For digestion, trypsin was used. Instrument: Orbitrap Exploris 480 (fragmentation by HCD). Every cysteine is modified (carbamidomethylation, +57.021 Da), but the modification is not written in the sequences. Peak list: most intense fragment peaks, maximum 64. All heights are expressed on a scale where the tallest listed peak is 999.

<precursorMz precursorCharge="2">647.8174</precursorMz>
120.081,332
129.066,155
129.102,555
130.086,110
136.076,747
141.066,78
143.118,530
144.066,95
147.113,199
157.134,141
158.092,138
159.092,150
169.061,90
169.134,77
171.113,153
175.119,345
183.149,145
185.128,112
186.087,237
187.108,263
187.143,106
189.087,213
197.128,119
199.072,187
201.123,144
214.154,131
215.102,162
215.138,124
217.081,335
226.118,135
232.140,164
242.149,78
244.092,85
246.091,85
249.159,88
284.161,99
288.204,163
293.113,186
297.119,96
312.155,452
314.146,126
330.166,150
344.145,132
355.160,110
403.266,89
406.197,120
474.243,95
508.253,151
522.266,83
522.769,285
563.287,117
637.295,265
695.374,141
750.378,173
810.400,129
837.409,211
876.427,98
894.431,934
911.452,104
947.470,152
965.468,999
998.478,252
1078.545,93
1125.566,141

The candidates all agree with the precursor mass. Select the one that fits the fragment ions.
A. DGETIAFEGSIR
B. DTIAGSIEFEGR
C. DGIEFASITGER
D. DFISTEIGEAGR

(B)

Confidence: very strong
Fragment annotation:
175.119,y1 +R
232.140,y2 +G
508.253,y4 +FE
637.295,y5 +E
750.378,y6 +I
837.409,y7 +S
894.431,y8 +G
965.468,y9 +A
1078.545,y10 +I
217.081,b2 +DT
330.166,b3 +I
158.092,y1-NH3
876.427,y8-H2O
199.072,b2-H2O
312.155,b3-H2O
189.087,a2
129.066,int. AG
157.134,int. IA-CO
185.128,int. IA
187.143,int. TI-CO
197.128,int. TI-H2O
201.123,int. SI
215.138,int. TI
242.149,int. IAG
120.081,imm(F)